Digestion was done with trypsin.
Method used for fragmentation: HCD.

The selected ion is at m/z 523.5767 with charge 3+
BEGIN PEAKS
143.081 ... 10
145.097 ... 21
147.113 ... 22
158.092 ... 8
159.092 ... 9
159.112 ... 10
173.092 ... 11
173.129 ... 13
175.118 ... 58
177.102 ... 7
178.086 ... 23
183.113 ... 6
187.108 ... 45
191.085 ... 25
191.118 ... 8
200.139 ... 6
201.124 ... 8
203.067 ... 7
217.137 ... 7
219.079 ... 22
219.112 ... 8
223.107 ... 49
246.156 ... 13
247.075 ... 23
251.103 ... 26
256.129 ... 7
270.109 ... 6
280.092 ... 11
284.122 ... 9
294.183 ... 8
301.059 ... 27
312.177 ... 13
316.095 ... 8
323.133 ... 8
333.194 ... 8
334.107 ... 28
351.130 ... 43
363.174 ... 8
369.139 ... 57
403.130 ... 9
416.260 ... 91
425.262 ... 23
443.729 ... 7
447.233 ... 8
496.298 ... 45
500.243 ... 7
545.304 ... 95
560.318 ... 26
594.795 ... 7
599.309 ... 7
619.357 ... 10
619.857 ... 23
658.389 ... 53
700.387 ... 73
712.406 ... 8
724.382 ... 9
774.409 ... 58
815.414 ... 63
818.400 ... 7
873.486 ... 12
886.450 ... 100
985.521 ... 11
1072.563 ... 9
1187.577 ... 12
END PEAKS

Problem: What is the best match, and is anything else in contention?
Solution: {"YSMDSVADGFALHR": "99%"}

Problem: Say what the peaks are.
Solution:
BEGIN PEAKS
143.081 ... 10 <unassigned>
145.097 ... 21 <unassigned>
147.113 ... 22 <unassigned>
158.092 ... 8 <y(1)-NH3>
159.092 ... 9 <unassigned>
159.112 ... 10 <unassigned>
173.092 ... 11 <unassigned>
173.129 ... 13 <unassigned>
175.118 ... 58 <y(1)>
177.102 ... 7 <unassigned>
178.086 ... 23 <unassigned>
183.113 ... 6 <unassigned>
187.108 ... 45 <unassigned>
191.085 ... 25 <unassigned>
191.118 ... 8 <unassigned>
200.139 ... 6 <unassigned>
201.124 ... 8 <unassigned>
203.067 ... 7 <unassigned>
217.137 ... 7 <unassigned>
219.079 ... 22 <unassigned>
219.112 ... 8 <unassigned>
223.107 ... 49 <a(2)>
246.156 ... 13 <unassigned>
247.075 ... 23 <unassigned>
251.103 ... 26 <b(2)>
256.129 ... 7 <unassigned>
270.109 ... 6 <unassigned>
280.092 ... 11 <unassigned>
284.122 ... 9 <unassigned>
294.183 ... 8 <unassigned>
301.059 ... 27 <unassigned>
312.177 ... 13 <y(2)>
316.095 ... 8 <internal-SMD-H2O>
323.133 ... 8 <unassigned>
333.194 ... 8 <unassigned>
334.107 ... 28 <internal-SMD>
351.130 ... 43 <unassigned>
363.174 ... 8 <unassigned>
369.139 ... 57 <unassigned>
403.130 ... 9 <unassigned>
416.260 ... 91 <unassigned>
425.262 ... 23 <y(3)>
443.729 ... 7 <y(8)++>
447.233 ... 8 <unassigned>
496.298 ... 45 <y(4)>
500.243 ... 7 <unassigned>
545.304 ... 95 <unassigned>
560.318 ... 26 <unassigned>
594.795 ... 7 <unassigned>
599.309 ... 7 <unassigned>
619.357 ... 10 <unassigned>
619.857 ... 23 <unassigned>
658.389 ... 53 <unassigned>
700.387 ... 73 <y(6)>
712.406 ... 8 <unassigned>
724.382 ... 9 <unassigned>
774.409 ... 58 <unassigned>
815.414 ... 63 <y(7)>
818.400 ... 7 <unassigned>
873.486 ... 12 <unassigned>
886.450 ... 100 <y(8)>
985.521 ... 11 <y(9)>
1072.563 ... 9 <unassigned>
1187.577 ... 12 <y(11)>
END PEAKS